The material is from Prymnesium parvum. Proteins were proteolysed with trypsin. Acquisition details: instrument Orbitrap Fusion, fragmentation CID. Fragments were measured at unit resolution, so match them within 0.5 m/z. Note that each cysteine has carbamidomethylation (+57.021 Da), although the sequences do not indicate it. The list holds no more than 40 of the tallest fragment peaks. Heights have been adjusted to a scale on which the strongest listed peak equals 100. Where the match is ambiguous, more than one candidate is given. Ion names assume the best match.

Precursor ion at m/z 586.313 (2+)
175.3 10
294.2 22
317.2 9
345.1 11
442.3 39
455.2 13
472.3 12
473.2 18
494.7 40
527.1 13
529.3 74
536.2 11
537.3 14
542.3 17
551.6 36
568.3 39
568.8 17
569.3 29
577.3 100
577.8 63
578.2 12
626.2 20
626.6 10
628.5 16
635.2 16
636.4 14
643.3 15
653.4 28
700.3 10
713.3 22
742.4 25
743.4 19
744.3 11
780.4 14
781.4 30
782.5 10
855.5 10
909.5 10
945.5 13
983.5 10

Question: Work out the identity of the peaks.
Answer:
345.1 y3 +IGR
442.3 y4 +P
529.3 y5 +S
628.5 y6 +V
742.4 y7 +N
855.5 y8 +L
317.2 b3 +QGM
643.3 b6 +LNV
527.1 b5-NH3
626.2 b6-NH3
713.3 b7-NH3
577.3 prec-H2O++

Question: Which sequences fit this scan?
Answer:
1. QGMLNVSPIGR (near certain, 99%)

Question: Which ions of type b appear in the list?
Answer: b3 and b6.

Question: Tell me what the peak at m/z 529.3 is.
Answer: m/z 529.3 represents y5, namely the last 5 residues (SPIGR), charge 1+.

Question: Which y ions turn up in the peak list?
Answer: y3, y4, y5, y6, y7 and y8.

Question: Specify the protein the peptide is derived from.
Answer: Phosphomannomutase (AB1Y20_019618, A0AB34JSZ5), residues 123 to 133.